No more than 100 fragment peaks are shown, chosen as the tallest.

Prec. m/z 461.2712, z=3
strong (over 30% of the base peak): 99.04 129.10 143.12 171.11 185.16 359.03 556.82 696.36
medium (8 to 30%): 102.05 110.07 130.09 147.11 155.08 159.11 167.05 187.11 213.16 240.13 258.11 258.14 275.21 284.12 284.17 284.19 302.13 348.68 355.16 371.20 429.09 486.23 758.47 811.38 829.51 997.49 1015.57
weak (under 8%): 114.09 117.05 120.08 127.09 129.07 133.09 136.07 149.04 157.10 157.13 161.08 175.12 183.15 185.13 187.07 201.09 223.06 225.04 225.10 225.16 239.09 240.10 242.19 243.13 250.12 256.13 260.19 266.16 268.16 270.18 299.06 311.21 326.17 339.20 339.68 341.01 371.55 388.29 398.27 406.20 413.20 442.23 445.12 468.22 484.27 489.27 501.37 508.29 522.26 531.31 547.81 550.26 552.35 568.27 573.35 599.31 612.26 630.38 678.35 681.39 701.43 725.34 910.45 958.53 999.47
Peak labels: 147.11: y(1) | 275.21: y(2) | 388.29: y(3) | 501.37: y(4) | 758.47: y(7) | 829.51: y(8) | 1015.57: y(10) | 508.29: y(10)++ | 556.82: y(11)++ | 371.55: y(11)+++ | 171.11: b(2) | 270.18: b(3) | 129.10: y(1)-H2O | 130.09: y(1)-NH3 | 547.81: y(11)-H2O++ | 143.12: a(2) | 242.19: a(3) | 240.10: int GEA-H2O | 258.11: int GEA | 284.12: int PGE | 355.16: int PGEA | 102.05: imm. E
Call: IGVPGEAGAELLKK
Est. probability: 99%
Modifications: none; Formula: C62H108N16O19; Explained intensity: 30%; Backbone bonds with an ion: 9 of 13; Protein: RNA polymerase sigma factor SigA (rpoD, A0A0K2G9K6); Observed mass: 1380.792 Da; Order not fixed by the main ion series: I1-G2, G5-E6, G8-E10
Likely co-fragmented peptide: VIAVSVDPLDSHK [z=3] - 213.16: b(2) | 284.17: y(2) | 284.19: b(3) | 486.23: y(4) | 599.31: y(5) | 696.36: y(6) | 811.38: y(7) | 910.45: y(8) | 997.49: y(9)

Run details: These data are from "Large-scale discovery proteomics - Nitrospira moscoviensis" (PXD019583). Sample from Nitrospira moscoviensis. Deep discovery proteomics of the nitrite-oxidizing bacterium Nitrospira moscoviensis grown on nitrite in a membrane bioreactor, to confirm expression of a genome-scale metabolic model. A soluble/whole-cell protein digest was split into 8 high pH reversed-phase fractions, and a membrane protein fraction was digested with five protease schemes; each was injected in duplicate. Sample details: run type: fraction series; strain: M-1; genome: NZ_CP011801.1; material: cells; medium: NOB mineral salts medium with nitrite; setting: membrane bioreactor, steady state; extract: soluble protein fraction, high pH reversed-phase fractionated; fraction: high pH fraction 4. Protein cleavage by trypsin. Acquisition instrument: Q Exactive.